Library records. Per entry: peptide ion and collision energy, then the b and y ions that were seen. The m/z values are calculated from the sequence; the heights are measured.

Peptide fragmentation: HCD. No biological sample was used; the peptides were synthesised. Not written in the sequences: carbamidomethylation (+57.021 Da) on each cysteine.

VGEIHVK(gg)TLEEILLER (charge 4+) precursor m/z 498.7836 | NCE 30
157.097; 40 <b2> / 175.119; 170 <y1> / 209.126; 30 <y3²⁺> / 265.668; 130 <y4²⁺> / 286.140; 70 <b3>
304.162; 230 <y2> / 322.211; 20 <y5²⁺> / 399.224; 20 <b4> / 417.246; 969 <y3> / 450.574; 20 <b11³⁺>
530.330; 999 <y4> / 536.283; 100 <b5> / 546.314; 70 <b9²⁺> / 610.835; 100 <b10²⁺> / 631.686; 20 <y15³⁺>
635.351; 110 <b6> / 643.414; 170 <y5> / 675.357; 310 <b11²⁺> / 731.899; 70 <b12²⁺> / 772.456; 110 <y6>
877.489; 50 <b7> / 901.499; 30 <y7> / 978.537; 40 <b8> / 1091.621; 20 <b9> / 1220.663; 20 <b10>

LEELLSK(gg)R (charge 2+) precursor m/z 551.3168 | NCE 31
175.119; 110 <y1> / 243.134; 699 <b2> / 309.190; 20 <y4²⁺> / 365.732; 10 <y5²⁺> / 372.177; 420 <b3>
417.257; 100 <y2> / 430.253; 20 <y6²⁺> / 485.261; 120 <b4> / 494.775; 30 <y7²⁺> / 504.289; 699 <y3>
598.345; 10 <b5> / 617.373; 789 <y4> / 730.457; 500 <y5> / 859.500; 999 <y6> / 988.542; 220 <y7>

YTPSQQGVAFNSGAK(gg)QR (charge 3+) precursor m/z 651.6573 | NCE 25
175.119; 20 <y1> / 265.118; 220 <b2> / 303.178; 30 <y2> / 308.680; 10 <y4²⁺> / 337.191; 30 <y5²⁺>
380.707; 50 <y6²⁺> / 437.728; 50 <y7²⁺> / 511.262; 60 <y8²⁺> / 545.315; 60 <y3> / 546.781; 70 <y9²⁺>
596.315; 10 <y10²⁺> / 616.353; 50 <y4> / 624.826; 50 <y11²⁺> / 673.374; 140 <y5> / 688.855; 40 <y12²⁺>
705.320; 10 <b6> / 752.884; 30 <y13²⁺> / 760.406; 140 <y6> / 796.400; 60 <y14²⁺> / 844.927; 999 <y15²⁺>
861.410; 20 <b8> / 874.449; 120 <y7> / 895.451; 30 <y16²⁺> / 932.447; 30 <b9> / 1021.517; 70 <y8>
1092.554; 90 <y9> / 1248.644; 30 <y11> / 1376.703; 10 <y12>